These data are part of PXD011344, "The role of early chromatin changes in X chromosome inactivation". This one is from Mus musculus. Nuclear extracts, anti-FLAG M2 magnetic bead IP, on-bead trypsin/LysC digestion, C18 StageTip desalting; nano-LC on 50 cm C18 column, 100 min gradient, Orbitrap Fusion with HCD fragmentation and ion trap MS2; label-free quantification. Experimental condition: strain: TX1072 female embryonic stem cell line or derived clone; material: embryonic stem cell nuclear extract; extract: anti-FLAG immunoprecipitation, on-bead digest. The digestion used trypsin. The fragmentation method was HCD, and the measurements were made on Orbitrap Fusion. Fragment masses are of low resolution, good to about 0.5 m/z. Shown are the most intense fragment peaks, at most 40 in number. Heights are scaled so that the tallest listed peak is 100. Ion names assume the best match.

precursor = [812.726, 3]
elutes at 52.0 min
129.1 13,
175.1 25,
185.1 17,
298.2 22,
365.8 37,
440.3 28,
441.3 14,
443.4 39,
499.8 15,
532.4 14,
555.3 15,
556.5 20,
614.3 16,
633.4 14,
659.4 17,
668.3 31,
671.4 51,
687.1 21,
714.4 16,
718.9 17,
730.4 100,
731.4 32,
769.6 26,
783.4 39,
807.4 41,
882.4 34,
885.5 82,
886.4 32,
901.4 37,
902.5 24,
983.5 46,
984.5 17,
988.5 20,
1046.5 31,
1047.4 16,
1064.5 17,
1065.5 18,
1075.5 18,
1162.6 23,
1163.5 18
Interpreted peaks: 175.1 -> y1, 532.4 -> y5, 633.4 -> y6, 730.4 -> y7, 365.8 -> y7^2, 901.4 -> y9, 988.5 -> y10, 1075.5 -> y11, 1162.6 -> y12, 687.1 -> y14^2, 185.1 -> b2, 298.2 -> b3, 1064.5 -> b11, 1046.5 -> b11-18, 731.4 -> y7+i, 1047.4 -> b11-18+i, 1163.5 -> y12+i
Candidates:
* LALEGGYSEGSPLSSSGNPTNGSVR (confidence 90%)
Modifications: none | Molecular formula: C101H162N30O40 | Calculated monoisotopic mass: 2435.1565 Da | Share of listed intensity explained: 41% | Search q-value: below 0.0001 | Precursor neutral mass: 2435.156 Da